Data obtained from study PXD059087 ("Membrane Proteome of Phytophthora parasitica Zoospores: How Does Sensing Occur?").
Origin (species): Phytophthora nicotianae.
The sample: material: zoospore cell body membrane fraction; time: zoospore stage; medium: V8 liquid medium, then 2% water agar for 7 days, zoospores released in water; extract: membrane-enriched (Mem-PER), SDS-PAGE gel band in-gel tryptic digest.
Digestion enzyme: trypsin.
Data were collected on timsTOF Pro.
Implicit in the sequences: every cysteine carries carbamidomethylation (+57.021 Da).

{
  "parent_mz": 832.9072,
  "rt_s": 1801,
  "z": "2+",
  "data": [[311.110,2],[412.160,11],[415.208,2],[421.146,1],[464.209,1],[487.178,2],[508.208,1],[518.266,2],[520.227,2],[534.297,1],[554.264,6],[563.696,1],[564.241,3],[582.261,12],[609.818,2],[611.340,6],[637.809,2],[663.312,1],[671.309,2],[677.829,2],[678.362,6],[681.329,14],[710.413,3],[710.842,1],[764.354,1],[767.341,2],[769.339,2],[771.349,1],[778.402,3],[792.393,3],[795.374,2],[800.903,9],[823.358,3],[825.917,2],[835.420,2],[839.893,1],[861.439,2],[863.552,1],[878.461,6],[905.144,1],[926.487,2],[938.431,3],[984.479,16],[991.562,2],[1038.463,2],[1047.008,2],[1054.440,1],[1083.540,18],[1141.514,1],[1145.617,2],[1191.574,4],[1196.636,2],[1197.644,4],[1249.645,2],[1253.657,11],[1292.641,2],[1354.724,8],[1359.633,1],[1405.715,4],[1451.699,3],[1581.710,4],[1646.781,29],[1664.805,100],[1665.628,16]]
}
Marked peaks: y5 (611.340); y6 +V (710.413); y8 +NC (984.479); y9 +V (1083.540); y10 +L (1196.636); y11 +G (1253.657); y12 +T (1354.724); b2 +M[Oxidation]Y (311.110); b3 +T (412.160); b5 +GL (582.261); b6 +V (681.329); b7 +N (795.374); b10 +CVS (1141.514); b5-CH4SO (518.266); b5-H2O (564.241); b6-H2O (663.312); a5 (554.264); precursor-CH4SO++ (800.903); precursor (1664.805)
Plausible peptides: {"M[Oxidation]YTGLVNCVSTIYK": "99%"}
Modified residues: oxidation on M1 | Chemical formula: C73H117N17O23S2 | Calculated monoisotopic mass: 1663.7950 Da | Precursor error: +2.9 ppm | Bond coverage: 9 of 13 | Residues the ladder does not order: M1-Y2, T11-K14